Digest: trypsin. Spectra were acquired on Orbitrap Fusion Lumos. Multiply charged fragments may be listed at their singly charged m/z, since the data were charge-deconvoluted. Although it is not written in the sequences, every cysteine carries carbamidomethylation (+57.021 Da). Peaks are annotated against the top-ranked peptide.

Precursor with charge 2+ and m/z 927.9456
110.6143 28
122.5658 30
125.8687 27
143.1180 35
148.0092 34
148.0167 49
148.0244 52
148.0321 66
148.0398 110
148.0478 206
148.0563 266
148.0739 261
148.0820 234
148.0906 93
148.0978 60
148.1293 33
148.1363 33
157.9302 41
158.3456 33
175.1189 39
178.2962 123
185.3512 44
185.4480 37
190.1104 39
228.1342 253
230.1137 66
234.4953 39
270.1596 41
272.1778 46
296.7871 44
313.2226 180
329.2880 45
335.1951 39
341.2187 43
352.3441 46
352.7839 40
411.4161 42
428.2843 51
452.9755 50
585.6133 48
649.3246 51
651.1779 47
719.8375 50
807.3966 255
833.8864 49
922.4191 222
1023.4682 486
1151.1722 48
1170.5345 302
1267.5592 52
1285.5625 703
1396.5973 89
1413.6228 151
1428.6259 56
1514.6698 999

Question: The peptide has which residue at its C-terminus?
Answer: R, that is, arginine.

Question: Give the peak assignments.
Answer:
175.1189 y1+
649.3246 y6+
807.3966 y8+
922.4191 y9+
1023.4682 y10+
1170.5345 y11+
1285.5625 y12+
1413.6228 y13+
1514.6698 y14+
228.1342 b3+
341.2187 b4+
1267.5592 y12-H2O+
1396.5973 y13-NH3+
833.8864 y16-H2O++
143.1180 a2+
313.2226 a4+
230.1137 int. TQ

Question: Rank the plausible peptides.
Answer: VAGITQDFTDGTTTNTGR
Match probability: 0.99